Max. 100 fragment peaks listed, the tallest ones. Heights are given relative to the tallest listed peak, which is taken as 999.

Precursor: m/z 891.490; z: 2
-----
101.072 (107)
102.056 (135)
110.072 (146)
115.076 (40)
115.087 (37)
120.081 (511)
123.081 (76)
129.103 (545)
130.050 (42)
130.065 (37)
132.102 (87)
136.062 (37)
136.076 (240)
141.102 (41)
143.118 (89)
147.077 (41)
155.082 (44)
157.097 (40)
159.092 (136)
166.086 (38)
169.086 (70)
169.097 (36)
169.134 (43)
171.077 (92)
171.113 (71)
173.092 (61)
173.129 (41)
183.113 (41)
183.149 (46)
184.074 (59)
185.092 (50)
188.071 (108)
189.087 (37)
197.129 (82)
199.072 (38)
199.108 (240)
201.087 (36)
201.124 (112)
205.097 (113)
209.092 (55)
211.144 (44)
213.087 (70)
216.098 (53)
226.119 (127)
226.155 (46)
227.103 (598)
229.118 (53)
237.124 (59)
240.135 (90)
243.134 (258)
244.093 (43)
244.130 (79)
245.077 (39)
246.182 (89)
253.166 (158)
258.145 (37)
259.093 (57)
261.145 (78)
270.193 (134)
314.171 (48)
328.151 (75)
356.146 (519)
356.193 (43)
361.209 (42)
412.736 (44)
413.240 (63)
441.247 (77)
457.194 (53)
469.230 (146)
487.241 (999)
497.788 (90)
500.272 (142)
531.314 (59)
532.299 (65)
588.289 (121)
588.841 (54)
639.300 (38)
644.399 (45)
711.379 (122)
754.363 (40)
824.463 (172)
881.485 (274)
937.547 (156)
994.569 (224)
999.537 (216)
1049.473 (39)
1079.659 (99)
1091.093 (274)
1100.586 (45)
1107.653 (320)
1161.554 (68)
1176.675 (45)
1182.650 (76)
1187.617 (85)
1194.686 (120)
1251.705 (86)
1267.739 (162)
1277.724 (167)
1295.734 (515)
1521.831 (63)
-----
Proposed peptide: LRPTLNELGISTPEEL (confidence 99%)
Mods: none
Backbone bonds with an ion: 9 of 15
Organism: Mus musculus
Order not fixed by the main ion series: L1-R2, P3-E7, P13-E14
Marked peaks: 487.241 -> y4 | 356.146 -> PEE internal | 1295.734 -> b12 | 1107.653 -> b10 | 243.134 -> y2-H2O | 994.569 -> b9 | 824.463 -> b7 | 1277.724 -> b12-H2O | 1267.739 -> a12 | 253.166 -> b2-NH3 | 937.547 -> b8 | 469.230 -> y4-H2O | 102.056 -> immonium E | 270.193 -> b2 | 588.289 -> y5 | 1194.686 -> b11 | 1079.659 -> a10 | 497.788 -> b9++ | 240.135 -> GIS-H2O internal | 132.102 -> y1 | 261.145 -> y2 | 328.151 -> TPE internal | 1521.831 -> b14 | 413.240 -> ELGI internal | 588.841 -> b11-H2O++ | 457.194 -> TPEE internal | 1176.675 -> b11-H2O | 258.145 -> GIS internal

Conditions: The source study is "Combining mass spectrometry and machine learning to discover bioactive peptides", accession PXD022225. The specimen is from Mus musculus. These are peptides measured without any protease digest. Precursors were fragmented using HCD.